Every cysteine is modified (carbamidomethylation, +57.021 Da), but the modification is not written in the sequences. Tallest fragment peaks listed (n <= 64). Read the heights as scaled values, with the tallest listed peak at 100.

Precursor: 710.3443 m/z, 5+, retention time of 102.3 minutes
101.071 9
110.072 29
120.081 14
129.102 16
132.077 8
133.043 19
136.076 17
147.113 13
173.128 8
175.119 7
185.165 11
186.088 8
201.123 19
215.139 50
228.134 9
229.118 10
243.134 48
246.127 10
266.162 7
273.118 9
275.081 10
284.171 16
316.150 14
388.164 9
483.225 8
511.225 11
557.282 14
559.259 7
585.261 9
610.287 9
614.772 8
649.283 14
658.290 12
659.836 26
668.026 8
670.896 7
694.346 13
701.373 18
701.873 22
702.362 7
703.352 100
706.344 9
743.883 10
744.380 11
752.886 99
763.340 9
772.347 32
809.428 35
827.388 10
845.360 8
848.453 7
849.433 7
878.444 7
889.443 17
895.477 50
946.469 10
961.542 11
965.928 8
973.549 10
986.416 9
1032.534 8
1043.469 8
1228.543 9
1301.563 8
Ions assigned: y1 +K (147.113) | y2 +H (284.171) | y4 +SW (557.282) | y7 +PQI (895.477) | y8 +H (1032.534) | y11^2+ +GQT (659.836) | y12^2+ +S (703.352) | y13^2+ +V (752.886) | y14^2+ +L (809.428) | y15^2+ +C (889.443) | y16^2+ +N (946.469) | b2 +IE (243.134) | b8 (827.388) | b10 +SE (1043.469) | b12 +GQ (1228.543) | b12^2+ (614.772) | b13^2+ +S (658.290) | b15^2+ +LD (772.347) | b18^2+ +LNC (965.928) | y1-H2O (129.102) | y2-H2O (266.162) | y7-NH3 (878.444) | y12-H2O^2+ (694.346) | y13-H2O^2+ (743.883) | y13-NH3^2+ (744.380) | b13-H2O^2+ (649.283) | b15-H2O^2+ (763.340) | a2 (215.139) | int(SL-CO) (173.128) | int(GQ) (186.088) | int(SL) (201.123) | int(LN) (228.134) | int(LD) (229.118) | int(GQS) (273.118) | int(NC) (275.081) | int(VSE) (316.150) | int(LNC) (388.164) | immonium Q (101.071) | immonium H (110.072) | immonium C(cam) (133.043)
Proposed peptides:
1) IESSSSHVSEGQSLDLNCLVSGQTHPQISWHK [99%]
PTMs: only the fixed ones
Chemical formula: C150H235N45O53S
Precursor error: +1.5 ppm
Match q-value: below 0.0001
Protein's organism: Mus musculus

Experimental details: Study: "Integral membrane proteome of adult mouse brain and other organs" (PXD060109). The sample originates from Mus musculus. Experimental condition: genotype: wild type; material: bladder; extract: integral membrane fraction (carbonate-extracted); time: adult. The protease used was trypsin.